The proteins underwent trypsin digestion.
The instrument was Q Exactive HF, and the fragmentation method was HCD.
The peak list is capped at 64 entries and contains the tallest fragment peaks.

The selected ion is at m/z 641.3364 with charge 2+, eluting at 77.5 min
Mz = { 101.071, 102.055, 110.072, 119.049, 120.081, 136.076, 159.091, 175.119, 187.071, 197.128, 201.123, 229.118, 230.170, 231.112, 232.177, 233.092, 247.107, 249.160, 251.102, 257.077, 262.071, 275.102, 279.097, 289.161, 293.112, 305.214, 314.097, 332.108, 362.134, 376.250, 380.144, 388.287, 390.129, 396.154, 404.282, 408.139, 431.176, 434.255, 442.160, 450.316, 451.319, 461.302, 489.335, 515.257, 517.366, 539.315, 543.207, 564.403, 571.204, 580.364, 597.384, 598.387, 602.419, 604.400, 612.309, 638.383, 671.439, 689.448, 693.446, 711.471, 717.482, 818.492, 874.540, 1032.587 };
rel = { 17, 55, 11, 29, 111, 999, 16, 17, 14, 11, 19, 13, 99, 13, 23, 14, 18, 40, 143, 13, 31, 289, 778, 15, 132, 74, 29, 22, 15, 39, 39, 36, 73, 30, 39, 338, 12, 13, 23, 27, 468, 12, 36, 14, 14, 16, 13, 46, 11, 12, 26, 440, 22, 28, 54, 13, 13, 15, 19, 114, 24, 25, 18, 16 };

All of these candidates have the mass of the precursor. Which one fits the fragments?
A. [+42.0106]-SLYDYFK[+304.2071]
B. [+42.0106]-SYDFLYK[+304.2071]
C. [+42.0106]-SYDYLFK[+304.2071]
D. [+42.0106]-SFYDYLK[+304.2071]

Choice C ([+42.0106]-SYDYLFK[+304.2071]).

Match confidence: 99%
Peak annotations: a(1)+ (102.055), Imm-F (120.081), Imm-Y (136.076), int YD-CO (251.102), b(2)-H2O+ (275.102), int YD (279.097), b(2)+ (293.112), tag ion (305.214), a(3)+ (380.144), b(3)-H2O+ (390.129), b(3)+ (408.139), int YDY (442.160), y(1)+ (451.319), a(4)+ (543.207), b(4)+ (571.204), y(2)+ (598.387), y(3)+ (711.471), y(4)+ (874.540)